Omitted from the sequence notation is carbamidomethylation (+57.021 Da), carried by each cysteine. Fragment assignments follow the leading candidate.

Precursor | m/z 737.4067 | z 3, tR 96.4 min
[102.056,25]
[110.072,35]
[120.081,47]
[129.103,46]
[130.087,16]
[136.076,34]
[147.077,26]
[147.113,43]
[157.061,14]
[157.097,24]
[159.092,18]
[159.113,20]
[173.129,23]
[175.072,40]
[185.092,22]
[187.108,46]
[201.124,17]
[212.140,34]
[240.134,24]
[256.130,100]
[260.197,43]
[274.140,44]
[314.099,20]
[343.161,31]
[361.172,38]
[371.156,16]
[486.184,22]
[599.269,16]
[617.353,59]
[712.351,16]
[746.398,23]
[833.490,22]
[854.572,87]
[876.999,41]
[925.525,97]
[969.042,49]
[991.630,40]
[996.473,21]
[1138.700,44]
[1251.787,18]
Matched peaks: y1 (147.11), y2 (260.20), y8 (854.57), y9 (991.63), y10 (1138.70), y11 (1251.79), y15++ (833.49), y16++ (877.00), y17++ (925.53), y18++ (969.04), b2 (175.07), b3 (274.14), b4 (361.17), y1-H2O (129.10), y1-NH3 (130.09), b2-H2O (157.06), b3-H2O (256.13), b4-H2O (343.16), a2 (147.08), int SP-CO (157.10), int SV-CO (159.11), int SP (185.09), int SV (187.11), int PSGE (371.16), int PSGED (486.18), int PSGEDL (599.27), imm. E (102.06), imm. H (110.07), imm. F (120.08)
Candidate peptides:
  SSVSPSGEDLIFHPVSVLVLK, probability 99%
Precursor error: -0.5 ppm
Share of listed intensity explained: 79%
Bond coverage: 11 of 20
Taxon: Homo sapiens
Observed mass: 2209.198 Da
Order not fixed by the main ion series: G7-L10, P14-V19

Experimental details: Sample from Homo sapiens. Experimental condition: material: bladder tissue; method: LC-MS/MS, Q Exactive HF. Fragmented by HCD.